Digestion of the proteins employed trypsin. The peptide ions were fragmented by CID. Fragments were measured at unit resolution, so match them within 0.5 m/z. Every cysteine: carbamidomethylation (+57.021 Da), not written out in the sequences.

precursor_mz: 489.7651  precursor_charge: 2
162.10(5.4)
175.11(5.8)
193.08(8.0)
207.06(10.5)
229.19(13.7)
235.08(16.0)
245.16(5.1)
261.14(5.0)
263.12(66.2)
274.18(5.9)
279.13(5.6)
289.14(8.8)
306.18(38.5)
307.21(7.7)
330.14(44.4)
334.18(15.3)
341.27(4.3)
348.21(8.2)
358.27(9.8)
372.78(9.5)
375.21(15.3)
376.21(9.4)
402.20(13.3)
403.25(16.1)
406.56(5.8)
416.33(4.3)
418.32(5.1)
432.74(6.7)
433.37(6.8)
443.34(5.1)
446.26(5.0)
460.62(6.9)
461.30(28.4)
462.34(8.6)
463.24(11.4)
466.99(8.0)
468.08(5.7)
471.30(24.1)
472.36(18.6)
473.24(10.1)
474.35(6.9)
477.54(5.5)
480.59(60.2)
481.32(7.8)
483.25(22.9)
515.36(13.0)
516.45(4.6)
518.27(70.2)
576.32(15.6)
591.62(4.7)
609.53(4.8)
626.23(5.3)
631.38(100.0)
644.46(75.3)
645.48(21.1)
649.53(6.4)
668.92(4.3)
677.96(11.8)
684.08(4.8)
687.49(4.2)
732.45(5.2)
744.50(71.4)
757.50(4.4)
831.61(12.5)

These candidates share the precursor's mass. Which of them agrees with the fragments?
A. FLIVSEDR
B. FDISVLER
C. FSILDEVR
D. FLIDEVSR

Result: C, FSILDEVR. Per candidate, the matched b and y ions number 5 for A, 8 for B, 13 for C and 5 for D.

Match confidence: 0.99
Fragment annotation: 175.11 y1, 274.18 y2, 403.25 y3, 518.27 y4, 631.38 y5, 744.50 y6, 372.78 y6++, 831.61 y7, 416.33 y7++, 235.08 b2, 348.21 b3, 461.30 b4, 576.32 b5, 330.14 b3-H2O, 443.34 b4-H2O, 207.06 a2, 480.59 precursor-H2O++, 462.34 b4 isotope